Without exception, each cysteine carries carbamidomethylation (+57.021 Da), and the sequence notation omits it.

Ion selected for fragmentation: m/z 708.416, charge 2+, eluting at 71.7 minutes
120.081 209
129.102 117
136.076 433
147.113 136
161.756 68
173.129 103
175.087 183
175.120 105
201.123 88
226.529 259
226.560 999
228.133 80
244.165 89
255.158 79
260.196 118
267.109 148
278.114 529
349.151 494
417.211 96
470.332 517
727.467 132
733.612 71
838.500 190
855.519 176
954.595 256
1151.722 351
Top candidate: YNAIVQSGIPILK (secure)
PTMs: none; Calculated monoisotopic mass: 1414.8184 Da; Explained intensity: 53%; Backbone bonds with an ion: 8 of 12; Observed mass: 1414.817 Da
Assigned peaks:
m/z 147.11: y1
m/z 260.20: y2
m/z 470.33: y4
m/z 727.47: y7
m/z 855.52: y8
m/z 954.60: y9
m/z 278.11: b2
m/z 349.15: b3
m/z 129.10: y1-H2O
m/z 838.50: y8-NH3
m/z 228.13: int(VQ)
m/z 136.08: imm(Y)

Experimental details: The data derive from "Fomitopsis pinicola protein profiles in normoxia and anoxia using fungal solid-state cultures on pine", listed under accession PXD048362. The biological source of the sample is Fomitopsis pinicola. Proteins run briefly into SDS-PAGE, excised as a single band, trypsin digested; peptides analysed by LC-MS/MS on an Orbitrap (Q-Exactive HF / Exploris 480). The protein sample was treated with trypsin for digestion. MS used: Orbitrap Exploris 480.